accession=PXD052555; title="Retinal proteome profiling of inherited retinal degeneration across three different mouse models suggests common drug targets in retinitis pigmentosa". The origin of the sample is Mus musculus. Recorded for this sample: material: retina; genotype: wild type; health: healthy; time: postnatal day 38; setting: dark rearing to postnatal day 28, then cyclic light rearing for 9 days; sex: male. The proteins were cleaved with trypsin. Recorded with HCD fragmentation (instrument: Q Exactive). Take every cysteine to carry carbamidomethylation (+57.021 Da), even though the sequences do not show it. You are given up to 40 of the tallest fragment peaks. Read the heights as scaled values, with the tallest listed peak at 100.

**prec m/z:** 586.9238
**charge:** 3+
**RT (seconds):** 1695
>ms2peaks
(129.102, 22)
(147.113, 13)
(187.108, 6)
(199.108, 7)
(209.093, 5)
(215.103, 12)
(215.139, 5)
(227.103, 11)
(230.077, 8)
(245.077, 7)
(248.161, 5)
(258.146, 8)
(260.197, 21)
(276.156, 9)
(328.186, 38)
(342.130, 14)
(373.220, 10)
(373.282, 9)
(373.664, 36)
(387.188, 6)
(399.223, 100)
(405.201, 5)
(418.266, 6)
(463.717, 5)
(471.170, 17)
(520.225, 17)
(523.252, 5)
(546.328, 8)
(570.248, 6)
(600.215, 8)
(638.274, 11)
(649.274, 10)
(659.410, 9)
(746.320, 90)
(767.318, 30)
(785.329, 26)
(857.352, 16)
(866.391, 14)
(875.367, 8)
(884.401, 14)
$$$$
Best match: EGKPEDEVEPEDEEK, 99%
Modifications: none; Molecular formula: C72H111N17O34; Explained intensity: 62%; Bond coverage: 8 of 14; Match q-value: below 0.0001; Order not shown by the fragments: E1-E7
Peak annotations:
129.102 y1-H2O
147.113 y1
199.108 internal PE-CO
209.093 internal PE-H2O
227.103 internal PE
245.077 internal ED
258.146 y2-H2O
276.156 y2
342.130 internal PED
373.664 y6²⁺
387.188 y3-H2O
405.201 y3
471.170 internal PEDE
520.225 y4
523.252 b5-H2O
600.215 internal PEDEE
638.274 b6-H2O
649.274 y5
746.320 y6
767.318 b7-H2O
785.329 b7
857.352 y7-H2O
866.391 b8-H2O
875.367 y7
884.401 b8